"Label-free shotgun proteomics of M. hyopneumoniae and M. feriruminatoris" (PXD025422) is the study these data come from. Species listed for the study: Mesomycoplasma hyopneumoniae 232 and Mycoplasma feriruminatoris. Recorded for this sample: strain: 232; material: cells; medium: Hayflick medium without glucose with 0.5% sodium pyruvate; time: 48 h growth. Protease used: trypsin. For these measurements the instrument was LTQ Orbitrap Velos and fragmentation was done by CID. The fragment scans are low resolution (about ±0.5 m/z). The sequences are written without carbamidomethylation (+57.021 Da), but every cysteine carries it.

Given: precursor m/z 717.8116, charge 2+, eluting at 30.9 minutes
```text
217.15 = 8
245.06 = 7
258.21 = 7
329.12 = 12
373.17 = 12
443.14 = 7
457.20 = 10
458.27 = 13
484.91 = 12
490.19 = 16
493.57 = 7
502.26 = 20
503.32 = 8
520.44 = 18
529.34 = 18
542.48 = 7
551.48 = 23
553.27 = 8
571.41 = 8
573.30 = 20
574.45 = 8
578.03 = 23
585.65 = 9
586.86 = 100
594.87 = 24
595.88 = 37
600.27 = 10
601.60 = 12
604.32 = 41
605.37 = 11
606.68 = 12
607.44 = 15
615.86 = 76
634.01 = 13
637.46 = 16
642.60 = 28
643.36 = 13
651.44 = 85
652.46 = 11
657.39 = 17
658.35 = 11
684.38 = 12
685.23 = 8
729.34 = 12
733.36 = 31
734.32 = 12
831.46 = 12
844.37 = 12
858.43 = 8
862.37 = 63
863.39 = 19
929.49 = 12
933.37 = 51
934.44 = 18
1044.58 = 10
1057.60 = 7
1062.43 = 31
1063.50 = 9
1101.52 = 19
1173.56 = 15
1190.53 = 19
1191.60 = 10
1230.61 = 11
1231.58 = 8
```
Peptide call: MIQEAEENREAD
ID confidence: 0.99
Alternative assignments: -
Mods: none; Elemental formula: C56H91N17O25S; Monoisotopic mass: 1433.6093 Da; Mass error: -0.4 ppm; Matched intensity: 64%; Cleavages seen: 10 of 11; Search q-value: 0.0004; From protein: Chaperone protein DnaK (dnaK, Q49539); Location: 487-498; Taxon: Mesomycoplasma hyopneumoniae; Precursor neutral mass: 1433.609 Da; Order not shown by the fragments: M1-I2
Assigned peaks: {"a2": 217.15, "b2": 245.06, "b3": 373.17, "y4": 490.19, "b4": 502.26, "b4 iso1": 503.32, "b5": 573.30, "b5 iso1": 574.45, "y10-18^2+": 586.86, "y10^2+": 595.88, "y5": 604.32, "y5 iso1": 605.37, "b10^2+": 615.86, "b11^2+": 651.44, "b6-18": 684.38, "y6": 733.36, "y6 iso1": 734.32, "b7": 831.46, "y7-18": 844.37, "y7": 862.37, "y7 iso1": 863.39, "y8": 933.37, "y8 iso1": 934.44, "y9": 1062.43, "y9 iso1": 1063.50, "b9": 1101.52, "y10": 1190.53, "y10 iso1": 1191.60, "b10": 1230.61, "b10 iso1": 1231.58}